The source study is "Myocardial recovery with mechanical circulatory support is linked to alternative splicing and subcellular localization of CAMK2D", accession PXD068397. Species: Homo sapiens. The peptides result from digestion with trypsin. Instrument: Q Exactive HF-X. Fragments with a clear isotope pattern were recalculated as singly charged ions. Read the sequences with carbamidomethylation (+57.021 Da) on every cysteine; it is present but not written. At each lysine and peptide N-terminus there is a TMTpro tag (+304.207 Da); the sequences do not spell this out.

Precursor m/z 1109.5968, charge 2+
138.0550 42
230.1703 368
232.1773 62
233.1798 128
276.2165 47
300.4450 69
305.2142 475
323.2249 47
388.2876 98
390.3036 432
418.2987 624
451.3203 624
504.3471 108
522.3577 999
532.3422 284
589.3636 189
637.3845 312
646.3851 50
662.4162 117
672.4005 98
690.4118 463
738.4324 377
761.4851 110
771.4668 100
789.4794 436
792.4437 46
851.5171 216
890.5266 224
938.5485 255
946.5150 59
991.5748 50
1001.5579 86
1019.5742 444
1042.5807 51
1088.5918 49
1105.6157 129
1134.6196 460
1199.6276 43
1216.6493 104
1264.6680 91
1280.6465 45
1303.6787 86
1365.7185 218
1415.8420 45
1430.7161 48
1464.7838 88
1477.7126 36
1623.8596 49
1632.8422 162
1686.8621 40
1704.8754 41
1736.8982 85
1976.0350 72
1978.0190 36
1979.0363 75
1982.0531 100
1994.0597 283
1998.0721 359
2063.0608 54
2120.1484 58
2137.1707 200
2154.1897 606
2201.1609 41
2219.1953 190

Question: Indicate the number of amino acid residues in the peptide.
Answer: Number of residues: 15.

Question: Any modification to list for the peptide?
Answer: Yep: oxidation on M9.

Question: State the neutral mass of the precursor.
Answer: 2217.179 Da. Working: subtract the proton mass 1.00728 from the m/z, then multiply by 2.

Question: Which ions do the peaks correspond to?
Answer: y1 at 451.3203, y2 at 522.3577, y3 at 637.3845, y4 at 738.4324, y5 at 851.5171, y6 at 938.5485, y8 at 1199.6276, y13 at 1686.8621, b1 at 418.2987, b2 at 532.3422, b3 at 589.3636, b4 at 690.4118, b5 at 789.4794, b6 at 890.5266, b7 at 1019.5742, b9 at 1280.6465, y9-CH4SO at 1264.6680, y10-CH4SO at 1365.7185, y11-CH4SO at 1464.7838, y14-CH4SO at 1736.8982, b4-H2O at 672.4005, b5-H2O at 771.4668, b7-H2O at 1001.5579, b9-CH4SO at 1216.6493, b10-CH4SO at 1303.6787, b13-CH4SO at 1632.8422, a1 at 390.3036, a2 at 504.3471, a4 at 662.4162, a5 at 761.4851, a7 at 991.5748, cleaved tag at 305.2142

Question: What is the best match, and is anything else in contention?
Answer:
1. INGTVTENM[Oxidation]SLTDAK	firm

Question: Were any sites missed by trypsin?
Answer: Zero.

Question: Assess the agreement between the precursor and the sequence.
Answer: A theoretical m/z of 1109.5977 puts the error at -0.8 ppm.

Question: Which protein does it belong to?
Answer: Tight junction protein 1 (TJP1, Q07157), residues 232 to 246.

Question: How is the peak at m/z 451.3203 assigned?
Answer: The signal at m/z 451.3203 corresponds to y1, namely the last residue (K), charge 1+.